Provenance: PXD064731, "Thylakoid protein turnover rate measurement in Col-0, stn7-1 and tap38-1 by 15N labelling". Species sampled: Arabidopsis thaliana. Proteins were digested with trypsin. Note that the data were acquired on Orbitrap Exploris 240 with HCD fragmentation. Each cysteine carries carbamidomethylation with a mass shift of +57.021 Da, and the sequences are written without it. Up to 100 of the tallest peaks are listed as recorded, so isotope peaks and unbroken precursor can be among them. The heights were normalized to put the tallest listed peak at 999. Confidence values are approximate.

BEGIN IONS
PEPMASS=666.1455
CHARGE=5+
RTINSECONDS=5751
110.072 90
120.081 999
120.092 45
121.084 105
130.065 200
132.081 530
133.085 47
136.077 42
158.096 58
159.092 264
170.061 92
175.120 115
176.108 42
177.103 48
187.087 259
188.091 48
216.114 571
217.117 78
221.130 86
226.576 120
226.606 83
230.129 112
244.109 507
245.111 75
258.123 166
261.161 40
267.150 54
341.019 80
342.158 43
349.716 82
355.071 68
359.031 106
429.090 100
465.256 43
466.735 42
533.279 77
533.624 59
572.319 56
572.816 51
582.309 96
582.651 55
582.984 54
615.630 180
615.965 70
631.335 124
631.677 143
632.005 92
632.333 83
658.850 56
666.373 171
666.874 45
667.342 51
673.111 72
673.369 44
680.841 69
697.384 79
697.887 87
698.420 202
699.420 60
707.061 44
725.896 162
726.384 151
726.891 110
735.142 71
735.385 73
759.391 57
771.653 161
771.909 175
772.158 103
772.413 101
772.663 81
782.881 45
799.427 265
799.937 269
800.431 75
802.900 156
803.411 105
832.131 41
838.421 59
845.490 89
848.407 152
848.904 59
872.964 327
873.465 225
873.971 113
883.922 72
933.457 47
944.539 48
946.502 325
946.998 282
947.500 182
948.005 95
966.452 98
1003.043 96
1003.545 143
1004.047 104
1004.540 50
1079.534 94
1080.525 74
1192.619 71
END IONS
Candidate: GWFTFGHASFALLFFFGHIWHGARTLFR
Probability correct: 90%
Modifications: none
Error: +1.0 ppm
Matched intensity: 47%
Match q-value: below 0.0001
Protein: Photosystem II CP47 reaction center protein (psbB, P56777)
Protein positions: 449-476
Taxon: Arabidopsis thaliana
Measured neutral mass: 3325.691 Da
Fragment assignments:
110.072 → imm(H)
120.081 → imm(F)
121.084 → imm(F) iso1
159.092 → imm(W)
175.120 → y1
216.114 → a2
217.117 → a2 iso1
244.109 → b2
245.111 → b2 iso1
261.161 → internal LF
342.158 → internal FGH
465.256 → y11^3
533.279 → y13^3
572.319 → y9^2
572.816 → y9^2 iso1
582.309 → y14^3
631.335 → y15^3
697.384 → y11^2
697.887 → y11^2 iso1
725.896 → y12^2
782.881 → b14-H2O^2
799.427 → y13^2
832.131 → y21^3
872.964 → y14^2
873.465 → y14^2 iso1
873.971 → y14^2 iso2
946.502 → y15^2
946.998 → y15^2 iso1
947.500 → y15^2 iso2
948.005 → y15^2 iso3
1003.043 → y16^2
1003.545 → y16^2 iso1
1004.047 → y16^2 iso2